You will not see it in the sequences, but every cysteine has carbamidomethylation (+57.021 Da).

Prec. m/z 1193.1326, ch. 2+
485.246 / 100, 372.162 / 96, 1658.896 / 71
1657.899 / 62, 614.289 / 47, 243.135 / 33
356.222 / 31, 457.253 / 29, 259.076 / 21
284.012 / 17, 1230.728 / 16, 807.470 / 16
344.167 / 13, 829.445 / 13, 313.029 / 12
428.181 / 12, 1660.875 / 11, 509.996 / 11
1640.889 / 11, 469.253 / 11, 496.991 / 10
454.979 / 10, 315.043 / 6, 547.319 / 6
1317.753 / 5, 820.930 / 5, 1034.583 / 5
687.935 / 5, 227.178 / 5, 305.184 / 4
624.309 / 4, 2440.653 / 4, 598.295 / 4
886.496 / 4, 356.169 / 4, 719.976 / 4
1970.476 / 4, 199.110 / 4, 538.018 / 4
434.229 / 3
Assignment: QMLLEIPENSPVGAVFLLESAK
P(correct): 90%
Formula: C108H177N25O33S
Matched intensity: 39%
Cleavages seen: 8 of 21
Species: Homo sapiens
Assigned peaks:
y3+ 305.184
b3-NH3+ 356.169
int(LLE) 356.222
int(PENS) 428.181
y4+ 434.229
b4-NH3+ 469.253
y5+ 547.319
b5-NH3+ 598.295
int(PENSPV) 624.309
y7+ 807.470
y16-NH3++ 820.930
y16++ 829.445
y10+ 1034.583
y12+ 1230.728
y13+ 1317.753
y16-NH3+ 1640.889
y16+ 1657.899
y16+ 13C 1658.896

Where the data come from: Organism of origin: Homo sapiens. Digestion protease: trypsin. Fragmentation: HCD.